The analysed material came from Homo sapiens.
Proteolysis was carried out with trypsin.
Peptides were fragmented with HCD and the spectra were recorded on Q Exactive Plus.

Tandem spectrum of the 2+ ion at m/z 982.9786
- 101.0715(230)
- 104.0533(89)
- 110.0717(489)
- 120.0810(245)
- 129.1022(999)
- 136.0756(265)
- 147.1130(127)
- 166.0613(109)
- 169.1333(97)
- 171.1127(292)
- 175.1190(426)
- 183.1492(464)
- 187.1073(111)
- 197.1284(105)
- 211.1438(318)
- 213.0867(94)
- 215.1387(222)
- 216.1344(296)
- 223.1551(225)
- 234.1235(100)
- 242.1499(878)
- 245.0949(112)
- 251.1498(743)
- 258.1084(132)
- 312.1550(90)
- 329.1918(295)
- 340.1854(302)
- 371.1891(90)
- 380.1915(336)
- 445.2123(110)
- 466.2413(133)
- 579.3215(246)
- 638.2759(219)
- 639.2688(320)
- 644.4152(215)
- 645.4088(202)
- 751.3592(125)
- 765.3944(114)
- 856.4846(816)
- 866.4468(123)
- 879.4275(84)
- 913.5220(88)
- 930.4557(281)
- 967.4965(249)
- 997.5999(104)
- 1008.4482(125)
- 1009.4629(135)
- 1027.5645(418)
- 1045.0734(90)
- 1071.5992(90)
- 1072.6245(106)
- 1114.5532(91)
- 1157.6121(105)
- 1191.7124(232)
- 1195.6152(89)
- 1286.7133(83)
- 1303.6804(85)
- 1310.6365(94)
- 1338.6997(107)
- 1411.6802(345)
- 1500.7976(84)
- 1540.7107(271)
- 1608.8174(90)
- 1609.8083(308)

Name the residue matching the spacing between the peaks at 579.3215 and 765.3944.
The spacing of 186.0729 matches tryptophan (W), whose residue mass is 186.0793.

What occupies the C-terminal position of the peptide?
The residue is arginine (R).

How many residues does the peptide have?
Residues: 16.

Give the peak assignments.
y1: 175.1190
y11: 1411.6802
y12: 1540.7107
imm. Y: 136.0756
y7: 967.4965
y4: 579.3215
imm. Q: 101.0715
y3: 466.2413
y6: 866.4468
y5: 765.3944
a2: 187.1073
y10: 1310.6365
b3: 312.1550
y9: 1195.6152

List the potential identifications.
* DVPLETDDLTTWLYQR, 90%